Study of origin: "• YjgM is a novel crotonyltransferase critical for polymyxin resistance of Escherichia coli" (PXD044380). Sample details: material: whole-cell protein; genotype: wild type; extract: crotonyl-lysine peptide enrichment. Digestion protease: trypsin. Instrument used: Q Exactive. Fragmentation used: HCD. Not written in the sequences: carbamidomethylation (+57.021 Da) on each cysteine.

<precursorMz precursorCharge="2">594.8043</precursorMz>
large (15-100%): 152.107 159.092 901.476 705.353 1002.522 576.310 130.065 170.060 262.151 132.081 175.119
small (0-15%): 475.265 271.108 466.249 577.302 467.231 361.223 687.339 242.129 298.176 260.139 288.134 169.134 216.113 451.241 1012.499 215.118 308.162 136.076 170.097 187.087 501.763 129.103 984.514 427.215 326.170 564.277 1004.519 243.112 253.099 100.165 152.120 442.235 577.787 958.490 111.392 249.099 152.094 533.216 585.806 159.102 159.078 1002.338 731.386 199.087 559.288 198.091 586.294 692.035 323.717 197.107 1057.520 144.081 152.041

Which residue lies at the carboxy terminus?
The residue is arginine (R).

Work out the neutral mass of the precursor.
Computed: 1187.594 Da. Method: (m/z − 1.00728) × 2.

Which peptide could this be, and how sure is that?
WTK(cr)ETNVSR (prob. 0.99)

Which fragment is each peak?
Imm-W (159.09); y1 (175.12); a2 (260.14); y2 (262.15); b2 (288.13); TK(cr) internal (298.18); K(cr)E-H2O internal (308.16); K(cr)E internal (326.17); y3 (361.22); y7-H2O++ (442.24); y7++ (451.24); b3-H2O (466.25); b3-NH3 (467.23); y4 (475.27); y8++ (501.76); y5-NH3 (559.29); y5 (576.31); prec-NH3++ (586.29); y6-H2O (687.34); y6 (705.35); y7 (901.48); y8-H2O (984.51); y8 (1002.52)

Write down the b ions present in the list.
b2.

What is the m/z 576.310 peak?
m/z: 576.310 | Ion: y5 | Description: the last 5 residues (TNVSR), charge 1+

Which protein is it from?
PTS system mannose-specific EIIAB component (manX, P69799), residues 182 to 190.